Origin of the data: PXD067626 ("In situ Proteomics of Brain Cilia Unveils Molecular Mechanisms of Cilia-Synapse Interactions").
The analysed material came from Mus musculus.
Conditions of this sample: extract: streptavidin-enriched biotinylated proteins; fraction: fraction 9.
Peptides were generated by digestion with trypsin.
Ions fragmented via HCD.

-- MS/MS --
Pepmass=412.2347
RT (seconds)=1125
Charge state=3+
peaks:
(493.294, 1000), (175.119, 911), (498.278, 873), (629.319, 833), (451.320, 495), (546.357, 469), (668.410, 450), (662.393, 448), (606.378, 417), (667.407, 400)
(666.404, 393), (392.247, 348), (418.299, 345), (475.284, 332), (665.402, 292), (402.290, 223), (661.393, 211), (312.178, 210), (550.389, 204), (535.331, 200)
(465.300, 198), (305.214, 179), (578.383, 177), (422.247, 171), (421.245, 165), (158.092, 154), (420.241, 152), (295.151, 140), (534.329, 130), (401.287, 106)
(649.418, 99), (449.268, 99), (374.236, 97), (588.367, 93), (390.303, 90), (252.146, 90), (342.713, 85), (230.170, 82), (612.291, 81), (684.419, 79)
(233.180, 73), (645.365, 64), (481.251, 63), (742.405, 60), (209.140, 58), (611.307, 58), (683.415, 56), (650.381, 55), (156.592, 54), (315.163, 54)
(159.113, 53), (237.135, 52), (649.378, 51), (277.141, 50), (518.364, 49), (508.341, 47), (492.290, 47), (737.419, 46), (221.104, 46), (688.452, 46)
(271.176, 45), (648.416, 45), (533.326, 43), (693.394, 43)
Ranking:
1. (tmtpro)-STIMSVHR (99%)
Theoretical neutral mass: 1233.6824 Da
Share of listed intensity explained: 50%
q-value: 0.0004
Protein's organism: Mus musculus
Observed mass: 1233.682 Da
Termini: one end was not made by the enzyme
Peak assignments: 156.592: y2++, 158.092: y1-NH3+, 175.119: y1+, 209.140: int. VH-CO, 237.135: int. VH, 295.151: y2-NH3+, 305.214: whole tag, 312.178: y2+, 315.163: y5++, 392.247: b1+, 465.300: a2+, 475.284: b2-H2O+, 481.251: y4-NH3+, 493.294: b2+, 498.278: y4+, 578.383: a3+, 588.367: b3-H2O+, 606.378: b3+, 611.307: y5-H2O+, 612.291: y5-NH3+, 629.319: y5+, 737.419: b4+, 742.405: y6+